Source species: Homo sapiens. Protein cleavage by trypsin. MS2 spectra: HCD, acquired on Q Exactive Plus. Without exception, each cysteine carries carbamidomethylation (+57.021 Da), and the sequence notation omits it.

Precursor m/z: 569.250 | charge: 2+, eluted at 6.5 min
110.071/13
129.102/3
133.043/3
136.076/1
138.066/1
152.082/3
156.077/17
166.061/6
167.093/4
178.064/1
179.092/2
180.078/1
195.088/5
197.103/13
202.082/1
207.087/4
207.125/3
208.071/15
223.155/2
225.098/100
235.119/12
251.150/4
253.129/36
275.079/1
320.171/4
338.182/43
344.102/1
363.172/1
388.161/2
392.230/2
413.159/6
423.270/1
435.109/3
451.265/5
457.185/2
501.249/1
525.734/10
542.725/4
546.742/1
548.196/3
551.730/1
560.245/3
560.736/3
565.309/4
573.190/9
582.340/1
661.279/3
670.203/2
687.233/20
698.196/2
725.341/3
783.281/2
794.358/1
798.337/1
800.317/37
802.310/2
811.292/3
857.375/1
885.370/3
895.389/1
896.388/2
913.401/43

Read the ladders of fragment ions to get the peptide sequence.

For precursor m/z 569.250 and charge 2+: neutral mass 1136.485 Da.

Beginning at water plus a proton (19.018), read the y ions from the C-terminus:
y1 156.077: +137.059 = H
y2 253.129: +97.052 = P
y3 413.159: +160.030 = C(+57.02)
y4 573.190: +160.031 = C(+57.02)
y5 687.233: +114.043 = N
y6 800.317: +113.084 = L/I
y7 913.401: +113.084 = L/I
Last y -> MH+ (whole peptide): 224.09 = possibly H + S

b ladder (N-terminus first), start = proton (1.007):
b2 225.098: +224.091 = possibly H + S
b3 338.182: +113.084 = L/I
b4 451.265: +113.083 = L/I
b5 565.309: +114.044 = N
b6 725.341: +160.032 = C(+57.02)
b7 885.370: +160.029 = C(+57.02)
Difference between MH+ less water and the last b ion: 234.11 = possibly A + Y, or F + S, or H + P

Reading, N- to C-terminus: [224.091 Da]LLNCCPH (unresolved stretches are given as masses). L = Leu or Ile.

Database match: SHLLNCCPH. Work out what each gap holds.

Gap 224.091 -> SH (224.091)
The whole peptide comes to 1136.486 Da, against 1136.485 measured.

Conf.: 0.99
Peak labels: 225.10 = b2, 913.40 = y7, 338.18 = b3, 800.32 = y6, 253.13 = y2, 687.23 = y5, 156.08 = y1, 197.10 = a2, 110.07 = H immonium, 235.12 = y2-H2O, 525.73 = y8^2, 573.19 = y4, 413.16 = y3, 451.27 = b4, 207.09 = b2-H2O, 565.31 = b5, 251.15 = int. HL, 320.17 = b3-H2O, 885.37 = b7, 133.04 = C(cam) immonium, 725.34 = b6, 560.25 = precursor-H2O^2, 548.20 = int. LNCC, 560.74 = precursor-NH3^2, 435.11 = int. NCC, 223.16 = int. HL-CO, 670.20 = y5-NH3, 388.16 = int. LNC, 857.38 = a7, 275.08 = int. NC, 501.25 = int. LLNC, 363.17 = b6^2, 423.27 = a4, 138.07 = y1-H2O